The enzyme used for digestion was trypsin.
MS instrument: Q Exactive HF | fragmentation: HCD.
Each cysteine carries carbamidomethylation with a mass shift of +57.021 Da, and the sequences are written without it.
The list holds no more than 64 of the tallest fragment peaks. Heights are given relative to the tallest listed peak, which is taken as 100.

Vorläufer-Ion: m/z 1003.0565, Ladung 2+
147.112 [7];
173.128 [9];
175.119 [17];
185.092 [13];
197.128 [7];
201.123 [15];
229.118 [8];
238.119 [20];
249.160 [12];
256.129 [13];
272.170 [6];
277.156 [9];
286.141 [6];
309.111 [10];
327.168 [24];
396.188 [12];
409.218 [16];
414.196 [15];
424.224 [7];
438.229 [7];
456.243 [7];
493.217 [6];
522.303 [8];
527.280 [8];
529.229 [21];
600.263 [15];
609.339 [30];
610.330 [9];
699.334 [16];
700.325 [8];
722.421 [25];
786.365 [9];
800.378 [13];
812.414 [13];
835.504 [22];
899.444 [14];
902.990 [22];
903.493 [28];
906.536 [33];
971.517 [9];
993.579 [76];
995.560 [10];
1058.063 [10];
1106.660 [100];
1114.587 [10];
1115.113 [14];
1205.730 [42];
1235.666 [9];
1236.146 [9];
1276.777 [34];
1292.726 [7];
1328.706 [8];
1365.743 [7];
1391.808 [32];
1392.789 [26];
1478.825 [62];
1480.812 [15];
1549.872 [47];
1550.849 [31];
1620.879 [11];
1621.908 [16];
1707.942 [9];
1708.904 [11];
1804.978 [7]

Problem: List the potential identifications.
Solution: LSPSAASDAVLSALLSIFSR
Confidence: confident, 99%

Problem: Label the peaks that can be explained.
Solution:
* 173.128 = a2
* 175.119 = y1
* 185.092 = internal SP
* 201.123 = b2
* 238.119 = internal PSA-H2O
* 256.129 = internal PSA
* 286.141 = internal DAV
* 327.168 = internal PSAA
* 409.218 = y3
* 414.196 = internal PSAAS
* 438.229 = b5-H2O
* 456.243 = b5
* 522.303 = y4
* 527.280 = b6
* 529.229 = internal PSAASD
* 609.339 = y5
* 722.421 = y6
* 800.378 = b9
* 835.504 = y7
* 899.444 = b10
* 902.990 = y18^2+
* 903.493 = y18^2+ 13C
* 906.536 = y8
* 993.579 = y9
* 1106.660 = y10
* 1205.730 = y11
* 1276.777 = y12
* 1391.808 = y13
* 1478.825 = y14
* 1549.872 = y15
* 1620.879 = y16
* 1707.942 = y17
* 1804.978 = y18

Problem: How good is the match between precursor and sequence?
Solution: Theoretical m/z 1003.0519; mass error +4.6 ppm.